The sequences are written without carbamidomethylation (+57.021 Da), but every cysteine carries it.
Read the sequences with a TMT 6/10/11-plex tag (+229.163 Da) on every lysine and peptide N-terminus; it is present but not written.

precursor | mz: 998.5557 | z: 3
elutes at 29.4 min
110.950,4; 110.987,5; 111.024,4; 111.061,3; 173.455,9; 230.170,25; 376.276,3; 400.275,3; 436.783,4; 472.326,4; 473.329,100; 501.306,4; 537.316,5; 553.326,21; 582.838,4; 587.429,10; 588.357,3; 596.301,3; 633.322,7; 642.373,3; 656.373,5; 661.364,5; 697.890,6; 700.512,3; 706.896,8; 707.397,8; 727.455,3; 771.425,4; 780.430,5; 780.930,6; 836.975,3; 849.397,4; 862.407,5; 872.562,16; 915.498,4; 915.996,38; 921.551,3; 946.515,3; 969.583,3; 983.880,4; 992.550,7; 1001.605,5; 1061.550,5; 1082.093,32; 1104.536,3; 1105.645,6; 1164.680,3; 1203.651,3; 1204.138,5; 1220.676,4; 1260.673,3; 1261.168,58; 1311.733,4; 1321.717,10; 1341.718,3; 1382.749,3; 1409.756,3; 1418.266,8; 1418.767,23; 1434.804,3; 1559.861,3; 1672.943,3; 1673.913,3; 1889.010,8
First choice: KIGDEYFTFITDCKDPK
Confidence: 99%
Elemental formula: C126[13C]16H221N25[15N]4O38S | Precursor mass error: +2.1 ppm | Share of listed intensity explained: 66% | Cleavages seen: 14 of 16 | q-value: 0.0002 | Taxon: Homo sapiens | Neutral mass: 2992.645 Da
Peak annotations: 230.170 cleaved tag, 376.276 y1, 436.783 b4^2, 473.329 y2, 501.306 b5^2, 553.326 y5^2, 582.838 b6^2, 587.429 b1, 588.357 y3, 633.322 int(DCK), 656.373 b7^2, 661.364 y7^2, 697.890 b8-18^2, 700.512 b2, 706.896 b8^2, 707.397 b8^2 iso1, 771.425 b9-18^2, 780.430 b9^2, 780.930 b9^2 iso1, 836.975 b10^2, 872.562 b4, 915.498 y11^2, 992.550 parent-18^3, 1001.605 b5, 1061.550 y13^2, 1105.645 y5, 1203.651 b14^2, 1220.676 y6, 1261.168 b15^2, 1311.733 b7, 1321.717 y7, 1434.804 y8, 1559.861 b9, 1672.943 b10, 1889.010 b12

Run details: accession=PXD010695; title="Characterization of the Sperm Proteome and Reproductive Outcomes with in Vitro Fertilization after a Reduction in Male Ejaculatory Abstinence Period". Species sampled: Homo sapiens. The sample: material: sperm from semen; clinical group: normal. For digestion, trypsin was used. For these measurements the instrument was Orbitrap Fusion and fragmentation was done by HCD.